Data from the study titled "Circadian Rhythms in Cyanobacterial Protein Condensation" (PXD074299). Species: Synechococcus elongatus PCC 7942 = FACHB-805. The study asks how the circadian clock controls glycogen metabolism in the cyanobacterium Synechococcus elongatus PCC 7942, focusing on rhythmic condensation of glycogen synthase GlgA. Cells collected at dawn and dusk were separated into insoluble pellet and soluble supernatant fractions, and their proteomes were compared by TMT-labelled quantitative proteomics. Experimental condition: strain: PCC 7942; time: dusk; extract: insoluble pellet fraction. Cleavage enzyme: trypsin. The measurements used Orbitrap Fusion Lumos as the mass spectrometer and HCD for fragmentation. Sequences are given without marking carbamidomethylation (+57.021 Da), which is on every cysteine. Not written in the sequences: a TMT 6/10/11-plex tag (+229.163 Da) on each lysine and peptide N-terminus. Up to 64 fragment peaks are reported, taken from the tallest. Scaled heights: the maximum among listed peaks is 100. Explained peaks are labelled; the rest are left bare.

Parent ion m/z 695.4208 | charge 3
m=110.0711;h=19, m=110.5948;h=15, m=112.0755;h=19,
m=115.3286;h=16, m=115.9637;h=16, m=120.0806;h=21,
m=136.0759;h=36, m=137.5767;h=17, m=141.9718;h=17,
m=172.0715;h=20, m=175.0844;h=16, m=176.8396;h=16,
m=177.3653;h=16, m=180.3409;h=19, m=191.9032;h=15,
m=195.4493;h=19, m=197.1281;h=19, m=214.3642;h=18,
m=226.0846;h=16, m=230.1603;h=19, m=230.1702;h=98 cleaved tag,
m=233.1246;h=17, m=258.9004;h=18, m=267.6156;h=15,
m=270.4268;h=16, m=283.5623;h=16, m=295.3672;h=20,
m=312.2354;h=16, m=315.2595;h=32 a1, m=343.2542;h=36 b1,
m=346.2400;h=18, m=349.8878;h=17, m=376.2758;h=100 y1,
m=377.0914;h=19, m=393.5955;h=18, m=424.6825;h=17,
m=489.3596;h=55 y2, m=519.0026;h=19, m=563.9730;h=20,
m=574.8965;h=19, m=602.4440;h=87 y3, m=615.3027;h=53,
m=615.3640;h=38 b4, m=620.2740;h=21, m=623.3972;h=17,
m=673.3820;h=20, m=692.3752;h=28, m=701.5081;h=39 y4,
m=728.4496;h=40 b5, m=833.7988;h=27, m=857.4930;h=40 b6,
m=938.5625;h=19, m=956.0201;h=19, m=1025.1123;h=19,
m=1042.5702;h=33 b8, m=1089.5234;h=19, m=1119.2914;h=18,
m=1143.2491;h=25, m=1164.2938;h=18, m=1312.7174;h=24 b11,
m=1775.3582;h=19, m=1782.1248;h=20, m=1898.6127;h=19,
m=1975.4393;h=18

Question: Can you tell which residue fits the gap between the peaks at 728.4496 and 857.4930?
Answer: The gap equals 129.0434 and corresponds to glutamate (E), which has a residue mass of 129.0426.

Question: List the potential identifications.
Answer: LQSGIEQGVGNAVLIK
Reliability: very strong, 99%

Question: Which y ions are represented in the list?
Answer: y1, y2, y3 and y4.

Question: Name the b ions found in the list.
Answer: b1, b4, b5, b6, b8 and b11.

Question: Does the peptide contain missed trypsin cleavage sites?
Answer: None were missed.

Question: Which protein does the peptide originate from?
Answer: Enolase (eno, Q31QJ8), residues 324 to 339.